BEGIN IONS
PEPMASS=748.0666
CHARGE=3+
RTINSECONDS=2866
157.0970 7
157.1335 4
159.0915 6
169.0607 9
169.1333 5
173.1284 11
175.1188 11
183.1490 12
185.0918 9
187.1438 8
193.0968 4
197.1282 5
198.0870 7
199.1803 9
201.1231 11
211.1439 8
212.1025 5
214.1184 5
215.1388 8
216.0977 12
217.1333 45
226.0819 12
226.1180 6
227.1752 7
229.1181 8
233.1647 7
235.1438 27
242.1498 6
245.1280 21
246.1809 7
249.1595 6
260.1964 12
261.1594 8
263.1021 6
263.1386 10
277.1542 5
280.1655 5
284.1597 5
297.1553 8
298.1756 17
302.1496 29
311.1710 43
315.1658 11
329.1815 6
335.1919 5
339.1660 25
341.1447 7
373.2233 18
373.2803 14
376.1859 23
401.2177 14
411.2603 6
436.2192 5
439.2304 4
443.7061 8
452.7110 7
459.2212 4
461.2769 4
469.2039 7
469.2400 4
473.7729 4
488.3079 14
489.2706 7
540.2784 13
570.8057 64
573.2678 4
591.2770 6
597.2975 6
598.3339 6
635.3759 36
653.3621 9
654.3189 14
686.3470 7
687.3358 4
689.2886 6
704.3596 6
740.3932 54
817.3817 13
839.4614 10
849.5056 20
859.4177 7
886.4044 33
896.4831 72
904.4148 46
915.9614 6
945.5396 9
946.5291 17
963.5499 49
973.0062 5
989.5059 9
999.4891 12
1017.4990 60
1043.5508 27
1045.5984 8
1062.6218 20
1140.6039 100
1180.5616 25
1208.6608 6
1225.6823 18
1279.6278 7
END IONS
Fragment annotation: 187.14 y3++, 226.12 b4-H2O++, 260.20 y2+, 297.16 int(VNT-H2O), 311.17 int(NTI-H2O), 315.17 int(VNT), 329.18 int(NTI), 341.14 int(PNE), 373.28 y3+, 376.19 int(IFD), 443.71 b8-H2O++, 452.71 b8++, 469.20 int(PNEQ), 469.24 b4+, 488.31 y4+, 489.27 int(IFDL), 597.30 b5+, 635.38 y5+, 654.32 b6+, 689.29 int(PNEQGY), 817.38 b7+, 849.51 y7+, 886.40 b8-H2O+, 904.41 b8+, 945.54 y8-H2O+, 946.53 y8-NH3+, 963.55 y8+, 989.51 a9+, 999.49 b9-H2O+, 1017.50 b9+, 1045.60 y9-NH3+, 1062.62 y9+, 1180.56 b10+, 1208.66 y10-NH3+, 1225.68 y10+, 1279.63 b11+
First choice: KPNEQGYSIYVNTIFDLIK
Certainty: confident
PTMs: none | Chemical formula: C104H160N24O31 | Share of listed intensity explained: 41% | Backbone bonds with an ion: 13 of 18 | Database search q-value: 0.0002 | Observed mass: 2241.178 Da | Residues whose order the peaks leave open: K1-E4, T13-I14, I18-K19

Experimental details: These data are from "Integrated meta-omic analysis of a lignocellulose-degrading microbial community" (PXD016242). The sample: organism: SEM1b microbial consortium (Ruminiclostridium thermocellum, Coprothermobacter proteolyticus, Methanothermobacter thermautotrophicus and others); material: cells from culture; medium: spruce cellulose medium; time: 18 h. The peptides come from proteins digested with trypsin. The instrument in this experiment was Q Exactive; ions were fragmented by HCD.